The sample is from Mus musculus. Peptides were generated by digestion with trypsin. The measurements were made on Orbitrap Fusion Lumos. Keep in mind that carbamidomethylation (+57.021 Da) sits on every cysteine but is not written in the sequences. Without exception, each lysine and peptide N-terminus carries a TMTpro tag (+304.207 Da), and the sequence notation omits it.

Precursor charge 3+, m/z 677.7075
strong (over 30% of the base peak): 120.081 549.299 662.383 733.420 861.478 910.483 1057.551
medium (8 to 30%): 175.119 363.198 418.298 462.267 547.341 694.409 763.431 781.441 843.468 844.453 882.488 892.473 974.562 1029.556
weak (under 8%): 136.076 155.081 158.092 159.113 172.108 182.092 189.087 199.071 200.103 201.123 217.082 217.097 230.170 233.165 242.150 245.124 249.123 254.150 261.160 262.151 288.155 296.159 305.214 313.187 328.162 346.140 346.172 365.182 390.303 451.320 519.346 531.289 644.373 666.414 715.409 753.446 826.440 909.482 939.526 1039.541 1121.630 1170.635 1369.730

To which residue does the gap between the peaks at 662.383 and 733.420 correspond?
Gap: 71.037 | Match: alanine (A) | Residue mass: 71.037

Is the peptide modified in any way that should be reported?
No, nothing to report.

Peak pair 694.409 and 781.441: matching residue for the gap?
Here the gap is 87.032, a match for serine (S) with its residue mass of 87.032.

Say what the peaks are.
y1+ (175.119), y2+ (262.151), y3+ (363.198), y4+ (462.267), y5+ (549.299), y6+ (662.383), y7+ (733.420), y8+ (861.478), y9+ (974.562), y10+ (1121.630), b1+ (418.298), b2+ (547.341), b3+ (694.409), b4+ (781.441), b5+ (910.483), b6+ (1057.551), b7+ (1170.635), b9+ (1369.730), y1-NH3+ (158.092), y2-NH3+ (245.124), y3-NH3+ (346.172), y5-H2O+ (531.289), y6-H2O+ (644.373), y7-H2O+ (715.409), y8-H2O+ (843.468), y8-NH3+ (844.453), b4-H2O+ (763.431), b5-H2O+ (892.473), b6-H2O+ (1039.541), a1+ (390.303), a2+ (519.346), a3+ (666.414), a4+ (753.446), a5+ (882.488), a6+ (1029.556), int. QA-CO (172.108), int. TS (189.087), int. SE-H2O (199.071), int. QA (200.103), int. LS (201.123), int. SE (217.082), int. FI-CO (233.165), int. IQ (242.150), int. FI (261.160), int. SVT (288.155), int. IQA (313.187), imm(F) (120.081), tag ion (305.214)

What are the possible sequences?
1. IEFSEFIQALSVTSR (prob. 99%)

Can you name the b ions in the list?
b1, b2, b3, b4, b5, b6, b7 and b9.